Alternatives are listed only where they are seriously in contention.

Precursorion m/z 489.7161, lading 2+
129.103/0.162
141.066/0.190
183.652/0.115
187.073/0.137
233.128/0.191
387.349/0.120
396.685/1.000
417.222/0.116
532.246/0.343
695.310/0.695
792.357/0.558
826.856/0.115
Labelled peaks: 396.69 -> y6^2, 695.31 -> y5, 792.36 -> y6, 532.25 -> y4, 187.07 -> b2, 417.22 -> y3
Peptide candidates:
  ADPYDNQR (confidence 99%)
PTMs: none
Molecular formula: C40H59N13O16
Calculated monoisotopic mass: 977.4203 Da
Bonds covered: 4 of 7
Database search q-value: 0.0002
Species: Eubacterium maltosivorans
Precursor neutral mass: 977.418 Da
Residues the ladder does not order: A1-D2, N6-R8

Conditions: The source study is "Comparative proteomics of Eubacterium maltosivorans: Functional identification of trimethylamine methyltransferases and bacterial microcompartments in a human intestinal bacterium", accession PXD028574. Origin (species): Eubacterium maltosivorans. Recorded for this sample: material: cells; medium: basal medium with 2.5 g/L peptone and 2.5 g/L yeast extract; time: late exponential phase. Enzyme used for proteolysis: trypsin. MS2 spectra: HCD, acquired on Orbitrap Exploris 480.